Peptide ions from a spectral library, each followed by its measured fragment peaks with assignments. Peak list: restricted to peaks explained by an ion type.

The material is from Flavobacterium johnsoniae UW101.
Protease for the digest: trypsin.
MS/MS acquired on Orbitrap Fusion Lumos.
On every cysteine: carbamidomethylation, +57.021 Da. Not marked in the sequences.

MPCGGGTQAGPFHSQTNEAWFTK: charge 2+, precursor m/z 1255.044
159.091	33	Imm-W
201.104	28	a2
229.100	15	b2
230.095	21	int PC-CO
230.148	25	y2-H2O
248.159	88	y2
249.122	18	int FT
258.089	43	int PC
258.122	17	int AW
306.159	19	int WF-CO
315.111	26	int PCG
315.129	19	int NEA
334.153	15	int WF
372.130	25	int PCGG
389.129	66	b3
395.227	100	y3
429.153	17	int PCGGG
435.199	15	int WFT
446.150	20	b4
503.171	14	b5
560.189	16	b6
581.305	97	y4
597.275	17	int PFHSQ
643.228	17	b7-H2O
652.341	48	y5
789.300	25	b8
855.858	19	b17-H2O 2+
860.336	16	b9
864.864	33	b17 2+
895.433	20	y7
929.378	30	b18 2+
964.897	20	b19 2+
996.476	21	y8
1180.511	23	y22-H2O 2+
1211.557	50	y10
1246.532	21	prec-NH3 2+
1270.536	23	a13
1298.532	39	b13
1348.619	34	y11
1592.723	24	y13
1649.757	41	y14
1720.785	24	y15
Confidence in the match: 99%

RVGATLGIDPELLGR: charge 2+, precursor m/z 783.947
157.107	2	y1-H2O
158.091	3	y1-NH3
175.118	9	y1
215.113	3	y2-NH3
227.102	5	int PE
232.139	3	y2
239.148	2	b2-NH3
286.139	1	int GID
328.197	4	b7 2+
340.185	7	int PEL
345.222	2	y3
453.270	2	int PELL
458.306	10	y4
468.254	1	b5-NH3
485.282	2	b5
569.337	1	y5-H2O
638.361	2	b7-NH3
655.386	4	b7
666.393	2	y6-H2O
667.374	4	y6-NH3
684.400	100	y6
740.472	4	a8
751.446	1	b8-NH3
768.470	4	b8
774.937	2	prec-H2O 2+
775.435	11	prec-NH3 2+
865.480	2	b9-H2O
866.468	19	b9-NH3
883.494	83	b9
969.528	3	y9
1081.596	3	a11
1109.588	11	b11
1194.672	1	a12
1222.676	3	b12
1311.722	2	y13
1392.778	2	b14
1410.788	2	y14
1411.788	3	y14 iso1
Confidence in the match: 99%

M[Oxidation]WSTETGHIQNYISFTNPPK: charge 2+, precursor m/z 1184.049
159.091	3	Imm-W
195.112	3	int PP
226.154	4	y2-H2O
244.164	31	y2
306.125	11	a2
308.171	3	int GHI
323.206	7	y3-H2O
334.120	11	b2
341.216	100	y3
421.153	4	b3
438.233	12	y4-NH3
455.258	9	y4
556.308	6	y5
703.373	4	y6
732.810	3	b12 2+
790.406	9	y7
882.367	9	b8-CH4SO
903.490	4	y8
914.450	4	y16-H2O 2+
918.372	5	a8
946.363	7	b8
995.451	10	b9-CH4SO
1059.446	4	b9
1123.503	4	b10-CH4SO
1152.056	5	prec-CH4SO 2+
1180.586	3	y10
1237.545	5	b11-CH4SO
1308.640	6	y11
1400.611	6	b12-CH4SO
1464.628	3	b12
1513.692	3	b13-CH4SO
Confidence in the match: 99%

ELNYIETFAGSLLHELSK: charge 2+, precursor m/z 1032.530
215.138	36	a2
225.122	29	b2-H2O
228.133	10	int LN
234.144	17	y2
243.133	33	b2
249.159	10	int YI-CO
250.117	40	int NY-CO
267.108	18	int HE
277.154	8	int YI
278.112	28	int NY
339.165	100	b3-H2O
347.227	16	y3
357.175	79	b3
362.181	11	int LHE-H2O
380.191	25	int LHE
391.196	29	int LNY
467.222	7	int HELS
476.269	15	y4
492.243	27	a4
493.276	8	int LLHE
502.228	23	b4-H2O
520.238	39	b4
595.317	7	y5-H2O
613.328	62	y5
615.314	7	b5-H2O
726.409	26	y6
839.494	12	y7
926.523	8	y8
983.547	43	y9
1054.583	38	y10
1201.651	31	y11
1285.661	6	y12-NH3
1302.695	30	y12
1413.723	17	y13-H2O
1431.739	46	y13
1544.819	21	y14
Confidence in the match: 99%